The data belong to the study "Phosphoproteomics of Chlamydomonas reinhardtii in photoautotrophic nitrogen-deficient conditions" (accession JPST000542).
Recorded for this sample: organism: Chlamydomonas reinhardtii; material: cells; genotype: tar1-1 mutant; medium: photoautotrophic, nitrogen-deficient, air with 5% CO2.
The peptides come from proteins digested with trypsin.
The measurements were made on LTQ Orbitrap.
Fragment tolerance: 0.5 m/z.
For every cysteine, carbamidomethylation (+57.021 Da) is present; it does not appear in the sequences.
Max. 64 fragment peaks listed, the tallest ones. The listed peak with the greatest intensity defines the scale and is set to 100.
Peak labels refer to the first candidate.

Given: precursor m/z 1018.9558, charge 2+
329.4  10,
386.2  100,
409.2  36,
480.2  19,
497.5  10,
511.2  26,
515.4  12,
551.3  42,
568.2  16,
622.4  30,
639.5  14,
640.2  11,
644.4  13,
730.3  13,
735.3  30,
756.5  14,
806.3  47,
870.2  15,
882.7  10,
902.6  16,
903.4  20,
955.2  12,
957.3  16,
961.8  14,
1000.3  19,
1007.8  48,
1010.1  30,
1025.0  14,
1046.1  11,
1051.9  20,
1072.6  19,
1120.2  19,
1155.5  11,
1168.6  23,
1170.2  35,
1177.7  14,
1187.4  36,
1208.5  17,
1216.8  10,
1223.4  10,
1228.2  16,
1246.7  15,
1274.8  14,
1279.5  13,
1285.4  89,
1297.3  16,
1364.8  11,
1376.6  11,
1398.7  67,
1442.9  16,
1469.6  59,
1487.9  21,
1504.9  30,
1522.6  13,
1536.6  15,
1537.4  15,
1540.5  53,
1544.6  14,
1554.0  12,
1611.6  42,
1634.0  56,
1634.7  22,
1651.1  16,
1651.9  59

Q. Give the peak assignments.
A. y4 (386.2) | b4-17 (409.2) | b5-17 (480.2) | b5 (497.5) | y5 (515.4) | b6-17 (551.3) | b6 (568.2) | b7-17 (622.4) | b7 (639.5) | y6 (644.4) | b8-17 or y13^2 (735.3) | y15^2 (806.3) | y18^2 (955.2) | precursor-18^2 (1010.1) | y10-98 (1072.6) | y10 (1170.2) | y11-98 (1187.4) | y11 (1285.4) | b13-17 (1376.6) | y12 (1398.7) | y13 (1469.6) | b14 (1522.6) | y14 (1540.5) | y15 (1611.6) | b15-17 (1634.7)

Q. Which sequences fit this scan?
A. QLLAAAALDS[Phospho]DDEEEPAAK
How sure: very strong
Not ruled out: -

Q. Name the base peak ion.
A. m/z 386.2 is y4: the last 4 residues (PAAK), charge 1+.